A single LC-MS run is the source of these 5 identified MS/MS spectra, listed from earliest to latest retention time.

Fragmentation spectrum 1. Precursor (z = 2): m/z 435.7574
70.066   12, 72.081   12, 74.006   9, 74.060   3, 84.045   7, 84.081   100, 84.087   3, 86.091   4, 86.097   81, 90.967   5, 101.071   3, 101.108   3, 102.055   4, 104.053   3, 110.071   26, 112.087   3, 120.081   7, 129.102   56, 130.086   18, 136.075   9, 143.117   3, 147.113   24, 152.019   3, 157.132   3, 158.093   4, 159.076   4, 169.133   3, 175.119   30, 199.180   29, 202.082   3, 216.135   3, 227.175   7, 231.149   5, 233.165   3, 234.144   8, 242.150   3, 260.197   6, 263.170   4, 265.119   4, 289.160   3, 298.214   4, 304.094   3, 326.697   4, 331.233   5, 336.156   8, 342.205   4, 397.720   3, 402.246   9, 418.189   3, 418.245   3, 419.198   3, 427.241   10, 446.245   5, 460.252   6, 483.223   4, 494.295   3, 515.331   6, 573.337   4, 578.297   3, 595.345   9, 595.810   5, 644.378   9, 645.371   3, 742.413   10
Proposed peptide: KFTYALK (high, 99%)
Neutral mass: 869.500 Da
Stretches of unproven order: none
Fragment matches:
70.066   12 "unknown", 72.081   12 "unknown", 74.006   9 "unknown", 74.060   3 "imm(T)", 84.045   7 "unknown", 84.081   100 "imm(K-NH3)", 84.087   3 "unknown", 86.091   4 "unknown", 86.097   81 "imm(L/I)", 90.967   5 "unknown", 101.071   3 "unknown", 101.108   3 "a1", 102.055   4 "unknown", 104.053   3 "unknown", 110.071   26 "unknown", 112.087   3 "unknown", 120.081   7 "imm(F)", 129.102   56 "y1-H2O", 130.086   18 "y1-NH3", 136.075   9 "imm(Y)", 143.117   3 "unknown", 147.113   24 "y1", 152.019   3 "unknown", 157.132   3 "unknown", 158.093   4 "unknown", 159.076   4 "unknown", 169.133   3 "unknown", 175.119   30 "unknown", 199.180   29 "unknown", 202.082   3 "unknown", 216.135   3 "unknown", 227.175   7 "unknown", 231.149   5 "unknown", 233.165   3 "unknown", 234.144   8 "unknown", 242.150   3 "unknown", 260.197   6 "y2", 263.170   4 "unknown", 265.119   4 "unknown", 289.160   3 "unknown", 298.214   4 "unknown", 304.094   3 "unknown", 326.697   4 "unknown", 331.233   5 "y3", 336.156   8 "internal TYA", 342.205   4 "unknown", 397.720   3 "unknown", 402.246   9 "unknown", 418.189   3 "unknown", 418.245   3 "unknown", 419.198   3 "unknown", 427.241   10 "prec-NH3²⁺", 446.245   5 "unknown", 460.252   6 "unknown", 483.223   4 "internal FTYA", 494.295   3 "y4", 515.331   6 "unknown", 573.337   4 "unknown", 578.297   3 "unknown", 595.345   9 "y5", 595.810   5 "unknown", 644.378   9 "unknown", 645.371   3 "unknown", 742.413   10 "y6"

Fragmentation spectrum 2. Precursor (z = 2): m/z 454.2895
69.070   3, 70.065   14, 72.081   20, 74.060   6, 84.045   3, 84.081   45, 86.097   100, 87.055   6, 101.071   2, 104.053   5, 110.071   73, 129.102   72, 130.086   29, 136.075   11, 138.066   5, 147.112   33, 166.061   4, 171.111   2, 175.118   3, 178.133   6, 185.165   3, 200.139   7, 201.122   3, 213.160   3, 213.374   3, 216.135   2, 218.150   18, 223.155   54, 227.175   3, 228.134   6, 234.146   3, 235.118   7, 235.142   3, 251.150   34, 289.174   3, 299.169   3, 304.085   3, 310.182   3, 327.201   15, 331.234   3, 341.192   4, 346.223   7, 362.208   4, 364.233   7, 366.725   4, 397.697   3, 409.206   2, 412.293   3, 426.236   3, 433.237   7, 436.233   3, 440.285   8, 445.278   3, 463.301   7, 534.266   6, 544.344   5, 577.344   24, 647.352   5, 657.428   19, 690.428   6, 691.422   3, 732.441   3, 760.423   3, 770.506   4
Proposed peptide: HILVNIAK (high, 99%)
Neutral mass: 906.564 Da
Stretches of unproven order: none
Fragment matches:
69.070   3 "unknown", 70.065   14 "unknown", 72.081   20 "imm(V)", 74.060   6 "unknown", 84.045   3 "unknown", 84.081   45 "imm(K-NH3)", 86.097   100 "imm(L/I)", 87.055   6 "imm(N)", 101.071   2 "unknown", 104.053   5 "unknown", 110.071   73 "imm(H)", 129.102   72 "y1-H2O", 130.086   29 "y1-NH3", 136.075   11 "unknown", 138.066   5 "unknown", 147.112   33 "y1", 166.061   4 "unknown", 171.111   2 "unknown", 175.118   3 "unknown", 178.133   6 "unknown", 185.165   3 "internal LV-CO", 200.139   7 "y2-H2O", 201.122   3 "y2-NH3", 213.160   3 "internal LV", 213.374   3 "unknown", 216.135   2 "unknown", 218.150   18 "y2", 223.155   54 "a2", 227.175   3 "internal IL", 228.134   6 "internal NI", 234.146   3 "unknown", 235.118   7 "unknown", 235.142   3 "unknown", 251.150   34 "b2", 289.174   3 "b5²⁺", 299.169   3 "internal NIA", 304.085   3 "unknown", 310.182   3 "unknown", 327.201   15 "internal LVN", 331.234   3 "y3", 341.192   4 "unknown", 346.223   7 "b3-H2O", 362.208   4 "unknown", 364.233   7 "b3", 366.725   4 "unknown", 397.697   3 "unknown", 409.206   2 "unknown", 412.293   3 "unknown", 426.236   3 "unknown", 433.237   7 "unknown", 436.233   3 "unknown", 440.285   8 "internal ILVN", 445.278   3 "y4", 463.301   7 "b4", 534.266   6 "unknown", 544.344   5 "y5", 577.344   24 "b5", 647.352   5 "unknown", 657.428   19 "y6", 690.428   6 "b6", 691.422   3 "unknown", 732.441   3 "unknown", 760.423   3 "unknown", 770.506   4 "y7"

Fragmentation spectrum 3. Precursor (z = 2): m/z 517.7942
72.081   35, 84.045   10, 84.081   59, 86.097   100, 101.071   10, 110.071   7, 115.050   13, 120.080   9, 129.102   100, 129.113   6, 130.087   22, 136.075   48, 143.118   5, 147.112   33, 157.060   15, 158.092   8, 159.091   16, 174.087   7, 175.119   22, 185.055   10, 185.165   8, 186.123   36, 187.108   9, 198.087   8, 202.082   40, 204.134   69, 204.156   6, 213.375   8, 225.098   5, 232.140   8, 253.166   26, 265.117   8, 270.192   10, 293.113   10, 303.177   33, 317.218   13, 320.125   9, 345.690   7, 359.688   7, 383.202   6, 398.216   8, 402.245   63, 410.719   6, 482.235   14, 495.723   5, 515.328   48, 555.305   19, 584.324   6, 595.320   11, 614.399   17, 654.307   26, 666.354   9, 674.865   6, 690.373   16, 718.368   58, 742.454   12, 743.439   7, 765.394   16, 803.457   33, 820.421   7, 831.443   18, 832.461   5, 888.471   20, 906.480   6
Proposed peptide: LRPGMYIGK (high, 99%)
Neutral mass: 1033.574 Da
Stretches of unproven order: L1-R2, P3-M5
Fragment matches:
72.081   35 "unknown", 84.045   10 "unknown", 84.081   59 "imm(K-NH3)", 86.097   100 "imm(L/I)", 101.071   10 "unknown", 110.071   7 "unknown", 115.050   13 "unknown", 120.080   9 "unknown", 129.102   100 "y1-H2O", 129.113   6 "imm(R)", 130.087   22 "y1-NH3", 136.075   48 "imm(Y)", 143.118   5 "unknown", 147.112   33 "y1", 157.060   15 "unknown", 158.092   8 "unknown", 159.091   16 "unknown", 174.087   7 "unknown", 175.119   22 "unknown", 185.055   10 "unknown", 185.165   8 "unknown", 186.123   36 "y2-H2O", 187.108   9 "y2-NH3", 198.087   8 "unknown", 202.082   40 "unknown", 204.134   69 "y2", 204.156   6 "unknown", 213.375   8 "unknown", 225.098   5 "unknown", 232.140   8 "unknown", 253.166   26 "b2-NH3", 265.117   8 "unknown", 270.192   10 "b2", 293.113   10 "unknown", 303.177   33 "unknown", 317.218   13 "y3", 320.125   9 "unknown", 345.690   7 "unknown", 359.688   7 "b6²⁺", 383.202   6 "y7²⁺", 398.216   8 "unknown", 402.245   63 "unknown", 410.719   6 "unknown", 482.235   14 "unknown", 495.723   5 "unknown", 515.328   48 "unknown", 555.305   19 "b5", 584.324   6 "unknown", 595.320   11 "unknown", 614.399   17 "unknown", 654.307   26 "unknown", 666.354   9 "unknown", 674.865   6 "unknown", 690.373   16 "a6", 718.368   58 "b6", 742.454   12 "unknown", 743.439   7 "unknown", 765.394   16 "y7", 803.457   33 "unknown", 820.421   7 "unknown", 831.443   18 "unknown", 832.461   5 "unknown", 888.471   20 "b8", 906.480   6 "unknown"
Probably mixed in: SNYEEGKQVIVAGR/3 at m/z 517.27, with 175.119 (y1), 202.082 (b2), 232.140 (y2), 303.177 (y3), 402.245 (y4), 515.328 (y5), 614.399 (y6), 742.454 (y7)

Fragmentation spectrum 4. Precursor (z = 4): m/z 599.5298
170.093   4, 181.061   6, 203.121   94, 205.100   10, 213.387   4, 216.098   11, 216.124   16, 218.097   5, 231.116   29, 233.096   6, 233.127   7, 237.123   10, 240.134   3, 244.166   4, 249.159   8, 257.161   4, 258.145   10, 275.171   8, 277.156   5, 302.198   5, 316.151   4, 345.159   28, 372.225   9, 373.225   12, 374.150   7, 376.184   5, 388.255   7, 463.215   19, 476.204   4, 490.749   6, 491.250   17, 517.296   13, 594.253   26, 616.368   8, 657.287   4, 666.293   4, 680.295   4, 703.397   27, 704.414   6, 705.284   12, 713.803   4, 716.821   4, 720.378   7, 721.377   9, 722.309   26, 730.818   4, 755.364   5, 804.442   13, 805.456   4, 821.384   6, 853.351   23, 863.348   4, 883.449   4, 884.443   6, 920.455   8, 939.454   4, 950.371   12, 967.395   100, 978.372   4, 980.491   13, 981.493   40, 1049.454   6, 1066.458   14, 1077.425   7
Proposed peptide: MTYNDSHKHESNFTSVEIQK (fairly high, 90%)
Neutral mass: 2394.090 Da
Stretches of unproven order: Y3-F13, Q19-K20
Fragment matches:
170.093   4 "unknown", 181.061   6 "unknown", 203.121   94 "unknown", 205.100   10 "a2", 213.387   4 "unknown", 216.098   11 "unknown", 216.124   16 "unknown", 218.097   5 "unknown", 231.116   29 "unknown", 233.096   6 "b2", 233.127   7 "unknown", 237.123   10 "unknown", 240.134   3 "unknown", 244.166   4 "unknown", 249.159   8 "unknown", 257.161   4 "y2-H2O", 258.145   10 "y2-NH3", 275.171   8 "y2", 277.156   5 "unknown", 302.198   5 "unknown", 316.151   4 "unknown", 345.159   28 "unknown", 372.225   9 "unknown", 373.225   12 "unknown", 374.150   7 "unknown", 376.184   5 "unknown", 388.255   7 "y3", 463.215   19 "unknown", 476.204   4 "unknown", 490.749   6 "unknown", 491.250   17 "unknown", 517.296   13 "y4", 594.253   26 "unknown", 616.368   8 "y5", 657.287   4 "unknown", 666.293   4 "unknown", 680.295   4 "unknown", 703.397   27 "y6", 704.414   6 "unknown", 705.284   12 "unknown", 713.803   4 "b12-H2O²⁺", 716.821   4 "unknown", 720.378   7 "unknown", 721.377   9 "unknown", 722.309   26 "unknown", 730.818   4 "unknown", 755.364   5 "y19³⁺", 804.442   13 "y7", 805.456   4 "unknown", 821.384   6 "unknown", 853.351   23 "unknown", 863.348   4 "unknown", 883.449   4 "unknown", 884.443   6 "unknown", 920.455   8 "unknown", 939.454   4 "unknown", 950.371   12 "unknown", 967.395   100 "unknown", 978.372   4 "unknown", 980.491   13 "unknown", 981.493   40 "unknown", 1049.454   6 "unknown", 1066.458   14 "unknown", 1077.425   7 "unknown"
Probably mixed in: MVNMQMSNDK/2 at m/z 599.26, with 231.116 (b2), 345.159 (b3), 376.184 (y3), 463.215 (y4), 594.253 (y5), 722.309 (y6), 853.351 (y7), 967.395 (y8), 1066.458 (y9)

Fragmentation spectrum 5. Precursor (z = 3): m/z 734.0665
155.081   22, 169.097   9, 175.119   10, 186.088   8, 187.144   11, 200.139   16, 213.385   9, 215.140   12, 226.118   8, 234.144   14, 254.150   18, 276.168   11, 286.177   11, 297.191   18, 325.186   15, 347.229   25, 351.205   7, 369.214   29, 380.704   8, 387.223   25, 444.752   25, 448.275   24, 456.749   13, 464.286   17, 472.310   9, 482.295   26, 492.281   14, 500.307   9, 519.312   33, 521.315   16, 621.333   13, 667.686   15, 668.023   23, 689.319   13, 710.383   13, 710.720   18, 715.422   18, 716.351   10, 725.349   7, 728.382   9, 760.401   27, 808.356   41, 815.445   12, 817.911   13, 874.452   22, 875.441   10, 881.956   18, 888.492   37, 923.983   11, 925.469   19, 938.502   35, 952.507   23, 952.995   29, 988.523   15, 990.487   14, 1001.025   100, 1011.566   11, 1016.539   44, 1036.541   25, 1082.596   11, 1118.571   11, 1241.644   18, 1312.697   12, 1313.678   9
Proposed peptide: KAPGVIYREPVTEPMQSGIK (fairly high, 90%)
Neutral mass: 2199.178 Da
Stretches of unproven order: Y7-V11, T12-E13, P14-K20
Fragment matches:
155.081   22 "unknown", 169.097   9 "b4-NH3²⁺", 175.119   10 "unknown", 186.088   8 "unknown", 187.144   11 "unknown", 200.139   16 "b2", 213.385   9 "unknown", 215.140   12 "unknown", 226.118   8 "internal APG", 234.144   14 "unknown", 254.150   18 "internal PGV", 276.168   11 "unknown", 286.177   11 "unknown", 297.191   18 "b3", 325.186   15 "internal APGV", 347.229   25 "unknown", 351.205   7 "unknown", 369.214   29 "unknown", 380.704   8 "y7²⁺", 387.223   25 "y4-NH3", 444.752   25 "unknown", 448.275   24 "unknown", 456.749   13 "unknown", 464.286   17 "unknown", 472.310   9 "unknown", 482.295   26 "unknown", 492.281   14 "unknown", 500.307   9 "unknown", 519.312   33 "unknown", 521.315   16 "unknown", 621.333   13 "unknown", 667.686   15 "y18³⁺", 668.023   23 "y18³⁺ isotope", 689.319   13 "unknown", 710.383   13 "unknown", 710.720   18 "unknown", 715.422   18 "unknown", 716.351   10 "unknown", 725.349   7 "unknown", 728.382   9 "prec-NH3³⁺", 760.401   27 "y7", 808.356   41 "unknown", 815.445   12 "unknown", 817.911   13 "y14²⁺", 874.452   22 "y15²⁺", 875.441   10 "unknown", 881.956   18 "unknown", 888.492   37 "unknown", 923.983   11 "y16²⁺", 925.469   19 "unknown", 938.502   35 "unknown", 952.507   23 "unknown", 952.995   29 "unknown", 988.523   15 "unknown", 990.487   14 "y9", 1001.025   100 "y18²⁺", 1011.566   11 "unknown", 1016.539   44 "unknown", 1036.541   25 "y19²⁺", 1082.596   11 "unknown", 1118.571   11 "unknown", 1241.644   18 "unknown", 1312.697   12 "unknown", 1313.678   9 "unknown"

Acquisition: Sample species: Maribacter sp. MAR_2009_72. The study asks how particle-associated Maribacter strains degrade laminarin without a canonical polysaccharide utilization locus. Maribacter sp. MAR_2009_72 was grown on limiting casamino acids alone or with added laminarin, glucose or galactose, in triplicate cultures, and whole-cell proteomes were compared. Conditions of this sample: strain: MAR_2009_72 (DSM 29384); material: cells; medium: HaHa_100V with 0.3 g/L casamino acids; treatment: galactose; dose: 2 g/L; time: harvest at OD600 0.25. Digestion of the proteins employed trypsin. The peptide ions were fragmented by HCD; the mass spectrometer was Q Exactive HF.